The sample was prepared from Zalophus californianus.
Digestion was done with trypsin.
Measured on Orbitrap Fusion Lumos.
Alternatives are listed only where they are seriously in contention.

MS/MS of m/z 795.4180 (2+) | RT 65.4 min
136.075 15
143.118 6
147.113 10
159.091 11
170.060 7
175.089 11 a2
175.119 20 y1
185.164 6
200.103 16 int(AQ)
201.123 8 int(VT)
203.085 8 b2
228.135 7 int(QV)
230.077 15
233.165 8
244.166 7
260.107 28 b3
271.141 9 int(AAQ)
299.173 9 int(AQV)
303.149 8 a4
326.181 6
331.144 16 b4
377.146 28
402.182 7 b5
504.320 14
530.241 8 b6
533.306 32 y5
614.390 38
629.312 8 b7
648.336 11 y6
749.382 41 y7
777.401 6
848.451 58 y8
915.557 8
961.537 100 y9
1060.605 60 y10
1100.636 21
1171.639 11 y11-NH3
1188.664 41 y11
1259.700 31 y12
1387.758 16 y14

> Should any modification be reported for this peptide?
Nope.

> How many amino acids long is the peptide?
Length: 16 residues.

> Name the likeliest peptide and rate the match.
AMGAAQVLVTDLSASR
ID confidence: 0.90

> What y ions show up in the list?
y1, y5, y6, y7, y8, y9, y10, y11, y12 and y14.

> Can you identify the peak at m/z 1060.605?
The ion y10 gives the peak at m/z 1060.605; it corresponds to the last 10 residues (VLVTDLSASR), charge 1+.